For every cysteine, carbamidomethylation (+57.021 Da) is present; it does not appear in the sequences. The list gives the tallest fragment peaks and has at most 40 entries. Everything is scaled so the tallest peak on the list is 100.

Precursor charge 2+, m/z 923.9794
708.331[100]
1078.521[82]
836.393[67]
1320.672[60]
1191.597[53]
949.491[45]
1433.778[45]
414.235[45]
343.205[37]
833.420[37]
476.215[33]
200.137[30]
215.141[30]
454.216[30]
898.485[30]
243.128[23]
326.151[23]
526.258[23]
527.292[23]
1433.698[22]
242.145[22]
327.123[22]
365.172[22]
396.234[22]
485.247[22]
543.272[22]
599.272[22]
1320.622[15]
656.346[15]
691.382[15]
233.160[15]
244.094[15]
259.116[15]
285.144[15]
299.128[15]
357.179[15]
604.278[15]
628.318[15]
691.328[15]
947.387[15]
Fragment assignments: y6 (708.331) | y7 +Q (836.393) | y8 +L (949.491) | y9 +E (1078.521) | y10 +I (1191.597) | y11 +E (1320.622) | b2 +TL (215.141) | b4 +QA (414.235) | b8 (898.485) | y4-NH3 (476.215) | y5-NH3 (604.278)
Proposed peptides: {"TLQALEIELQSQQSMK": "secure"}
Chemical formula: C78H135N21O28S | Intensity explained: 43% | Cleavages seen: 8 of 15 | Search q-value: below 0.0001 | Order not fixed by the main ion series: T1-L2, Q3-A4, S11-K16

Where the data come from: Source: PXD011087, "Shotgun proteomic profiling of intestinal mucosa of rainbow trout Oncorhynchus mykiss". The sample comes from Oncorhynchus mykiss. Sample conditions: material: posterior intestinal mucosa; treatment: Yersinia ruckeri biotype 1 (CSF007-82) bath exposure; time: 3 days post exposure; extract: FASP tryptic digest. Proteins were subjected to digestion with trypsin. For these measurements the instrument was TripleTOF 5600.